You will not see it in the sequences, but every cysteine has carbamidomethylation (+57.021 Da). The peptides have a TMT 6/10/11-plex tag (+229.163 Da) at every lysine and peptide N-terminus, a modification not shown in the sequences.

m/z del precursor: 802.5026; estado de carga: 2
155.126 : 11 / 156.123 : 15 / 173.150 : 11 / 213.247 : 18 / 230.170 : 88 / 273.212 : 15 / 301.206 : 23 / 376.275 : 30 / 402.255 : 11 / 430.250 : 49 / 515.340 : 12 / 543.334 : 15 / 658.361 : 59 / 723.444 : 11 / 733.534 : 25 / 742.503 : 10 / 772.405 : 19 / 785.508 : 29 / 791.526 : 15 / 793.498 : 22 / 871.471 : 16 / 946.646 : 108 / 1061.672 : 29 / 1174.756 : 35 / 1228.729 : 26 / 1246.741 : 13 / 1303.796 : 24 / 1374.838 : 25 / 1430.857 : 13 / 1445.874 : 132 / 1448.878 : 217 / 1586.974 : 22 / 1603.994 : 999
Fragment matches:
* 230.170 = cleaved tag
* 273.212 = a1
* 301.206 = b1
* 376.275 = y1
* 402.255 = a2
* 430.250 = b2
* 515.340 = a3
* 543.334 = b3
* 658.361 = b4
* 733.534 = y2
* 772.405 = b5
* 793.498 = p-H2O^2+
* 871.471 = b6
* 946.646 = y4
* 1061.672 = y5
* 1174.756 = y6
* 1228.729 = b7
* 1303.796 = y7
* 1603.994 = p
Ranking:
1. AEIDNVKK (0.99)
Formula: C63[13C]12H129N14[15N]3O20 | Theoretical neutral mass: 1602.9913 Da | Precursor error: -0.4 ppm | Explained intensity: 75% | Bond coverage: 7 of 7 | Observed mass: 1602.991 Da

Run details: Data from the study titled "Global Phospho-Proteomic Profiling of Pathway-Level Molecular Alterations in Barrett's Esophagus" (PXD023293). The sample was sourced from Homo sapiens. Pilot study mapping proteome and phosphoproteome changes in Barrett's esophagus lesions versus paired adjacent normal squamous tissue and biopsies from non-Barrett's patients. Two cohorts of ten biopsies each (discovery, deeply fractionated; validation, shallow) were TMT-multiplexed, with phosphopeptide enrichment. Digestion: trypsin. The mass spectrometer used for acquisition was Q Exactive HF-X. Fragments with a clear isotope pattern were recalculated as singly charged ions.